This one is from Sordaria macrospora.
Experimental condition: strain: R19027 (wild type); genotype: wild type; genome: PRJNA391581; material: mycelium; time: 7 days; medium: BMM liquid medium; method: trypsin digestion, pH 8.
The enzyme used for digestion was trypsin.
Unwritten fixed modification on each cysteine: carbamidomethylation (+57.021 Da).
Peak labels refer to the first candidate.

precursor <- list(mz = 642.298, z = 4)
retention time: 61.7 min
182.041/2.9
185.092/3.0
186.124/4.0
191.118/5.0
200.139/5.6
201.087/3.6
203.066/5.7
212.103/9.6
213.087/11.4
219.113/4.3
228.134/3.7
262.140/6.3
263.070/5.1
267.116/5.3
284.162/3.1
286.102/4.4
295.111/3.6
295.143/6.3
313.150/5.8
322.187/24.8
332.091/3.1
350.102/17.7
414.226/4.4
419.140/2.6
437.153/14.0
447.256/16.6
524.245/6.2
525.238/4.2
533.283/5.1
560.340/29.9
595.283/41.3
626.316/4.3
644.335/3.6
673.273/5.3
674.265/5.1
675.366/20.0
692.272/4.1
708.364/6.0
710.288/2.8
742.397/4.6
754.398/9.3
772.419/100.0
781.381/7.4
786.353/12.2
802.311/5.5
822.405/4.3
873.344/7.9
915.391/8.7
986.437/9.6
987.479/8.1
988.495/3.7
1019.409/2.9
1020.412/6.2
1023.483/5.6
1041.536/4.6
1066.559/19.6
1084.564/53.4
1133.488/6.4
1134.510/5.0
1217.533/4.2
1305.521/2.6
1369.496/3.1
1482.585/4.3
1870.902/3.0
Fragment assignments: 185.092 is int(PD-CO), 186.124 is int(GK), 191.118 is int(FA-CO), 201.087 is int(AE), 203.066 is b2, 212.103 is int(PGG), 213.087 is int(PD), 219.113 is int(FA), 262.140 is y2, 263.070 is int(DM[Oxidation]), 267.116 is int(M[Oxidation]F-CO), 286.102 is b3-CH4SO, 295.111 is int(M[Oxidation]F), 313.150 is int(PGGT), 332.091 is b3-H2O, 350.102 is b3, 447.256 is y4, 560.340 is y5, 626.316 is int(PDLGKD), 675.366 is y6, 772.419 is y7, 1066.559 is y11-H2O, 1084.564 is y11
Plausible peptides: {"SDM[Oxidation]FAENAWHYIPGGTPDLGKDK via the M+1 peak": "50%", "SDM[Oxidation]FAEN[Deamidated]AWHYIPGGTPDLGKDK": "35%"}
Neutral mass: 2565.163 Da (M+1 peak)